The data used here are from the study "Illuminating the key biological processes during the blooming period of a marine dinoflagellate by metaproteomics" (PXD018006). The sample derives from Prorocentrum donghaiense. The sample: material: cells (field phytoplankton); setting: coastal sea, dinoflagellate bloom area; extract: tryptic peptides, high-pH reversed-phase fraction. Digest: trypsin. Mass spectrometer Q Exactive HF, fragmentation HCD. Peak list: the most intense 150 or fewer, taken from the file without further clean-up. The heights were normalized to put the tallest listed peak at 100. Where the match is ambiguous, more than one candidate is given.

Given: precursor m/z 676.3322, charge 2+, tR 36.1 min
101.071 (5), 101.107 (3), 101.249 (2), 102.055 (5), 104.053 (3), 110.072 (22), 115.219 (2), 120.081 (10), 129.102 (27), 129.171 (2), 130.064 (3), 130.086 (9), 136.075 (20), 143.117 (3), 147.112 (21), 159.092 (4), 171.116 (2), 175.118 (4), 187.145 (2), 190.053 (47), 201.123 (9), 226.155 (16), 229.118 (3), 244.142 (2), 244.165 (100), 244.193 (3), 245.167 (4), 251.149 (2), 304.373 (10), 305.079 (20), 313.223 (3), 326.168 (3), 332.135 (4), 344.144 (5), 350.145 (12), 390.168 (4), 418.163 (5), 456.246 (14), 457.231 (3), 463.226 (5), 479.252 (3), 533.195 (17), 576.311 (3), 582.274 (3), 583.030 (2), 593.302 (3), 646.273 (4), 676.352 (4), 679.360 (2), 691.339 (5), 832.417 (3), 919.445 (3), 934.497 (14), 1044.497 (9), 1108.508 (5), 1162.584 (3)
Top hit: (ac)-M(ox)DIDLLHPDPK [0.99]
Modified residues: acetylation on the N-terminus and oxidation on M1
Chemical formula: C59H94N14O20S
Theoretical neutral mass: 1350.6490 Da
Mass error: +0.7 ppm
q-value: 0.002
Precursor neutral mass: 1350.650 Da
Stretches of unproven order: P8-D9
Matched peaks: y1 147.11 | y2 244.17 | y4 456.25 | y5 593.30 | y8 934.50 | b1 190.05 | b2 305.08 | b3 418.16 | b4 533.20 | b5 646.27 | y1-H2O 129.10 | y1-NH3 130.09 | y2-H2O 226.16 | b5-CH4SO 582.27 | b7-CH4SO 832.42 | b9-CH4SO 1044.50 | a3 390.17 | int(DI-CO) 201.12 | int(DI) 229.12 | int(LH) 251.15 | int(DID) 344.14 | int(HPD) 350.15 | int(DIDL) 457.23 | int(LHPD) 463.23 | imm K 101.11 | imm M 104.05 | imm H 110.07 | y2 isotope 245.17